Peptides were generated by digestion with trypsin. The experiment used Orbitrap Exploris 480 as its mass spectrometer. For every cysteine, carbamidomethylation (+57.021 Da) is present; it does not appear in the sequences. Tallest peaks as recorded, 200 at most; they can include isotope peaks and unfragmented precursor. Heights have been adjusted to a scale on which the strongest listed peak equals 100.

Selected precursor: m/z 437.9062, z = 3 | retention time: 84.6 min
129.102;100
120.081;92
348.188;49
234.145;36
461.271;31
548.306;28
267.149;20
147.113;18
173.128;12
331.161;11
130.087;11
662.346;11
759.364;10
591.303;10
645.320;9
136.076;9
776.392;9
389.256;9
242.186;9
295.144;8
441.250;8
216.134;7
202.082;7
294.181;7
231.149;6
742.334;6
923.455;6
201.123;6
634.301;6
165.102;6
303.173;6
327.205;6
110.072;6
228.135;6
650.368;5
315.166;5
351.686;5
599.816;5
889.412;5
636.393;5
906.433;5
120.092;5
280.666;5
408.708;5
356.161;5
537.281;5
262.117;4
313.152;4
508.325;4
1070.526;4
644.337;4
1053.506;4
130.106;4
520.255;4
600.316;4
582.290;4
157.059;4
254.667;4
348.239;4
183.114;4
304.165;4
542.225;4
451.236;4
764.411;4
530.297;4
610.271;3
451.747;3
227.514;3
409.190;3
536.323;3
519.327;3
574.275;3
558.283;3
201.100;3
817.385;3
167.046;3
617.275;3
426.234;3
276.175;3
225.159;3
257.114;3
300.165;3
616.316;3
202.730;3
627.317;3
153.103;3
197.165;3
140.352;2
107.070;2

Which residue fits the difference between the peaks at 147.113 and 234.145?
The gap comes to 87.032. The residue that fits is serine (S), residue mass 87.032.

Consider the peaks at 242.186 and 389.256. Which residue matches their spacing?
The gap comes to 147.070. The residue that fits is phenylalanine (F), residue mass 147.068.

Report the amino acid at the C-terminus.
Lysine, symbol K.

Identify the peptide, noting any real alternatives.
LKFFNNSLNSK
How sure: 0.99

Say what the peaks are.
120.081 [Imm-F], 129.102 [y1-H2O], 130.087 [y1-NH3], 130.106 [y1-H2O M+1], 147.113 [y1], 173.128 [int(SL-CO)], 183.114 [int(SL-H2O)], 201.123 [int(SL)], 202.082 [int(NS)], 216.134 [y2-H2O], 225.159 [b2-NH3], 228.135 [int(LN)], 234.145 [y2], 242.186 [b2], 262.117 [int(FN)], 267.149 [int(FF-CO)], 295.144 [int(FF)], 315.166 [int(NSL)], 331.161 [y3-NH3], 348.188 [y3], 389.256 [b3], 409.190 [int(FFN)], 461.271 [y4], 508.325 [a4], 530.297 [y5-H2O], 536.323 [b4], 537.281 [int(KFFN)], 548.306 [y5], 591.303 [y10-NH3 2+], 599.816 [y10 2+], 600.316 [y10 2+ M+1], 644.337 [y6-H2O], 645.320 [y6-NH3], 650.368 [b5], 662.346 [y6], 759.364 [y7-NH3], 764.411 [b6], 776.392 [y7], 906.433 [y8-NH3], 923.455 [y8], 1053.506 [y9-NH3], 1070.526 [y9]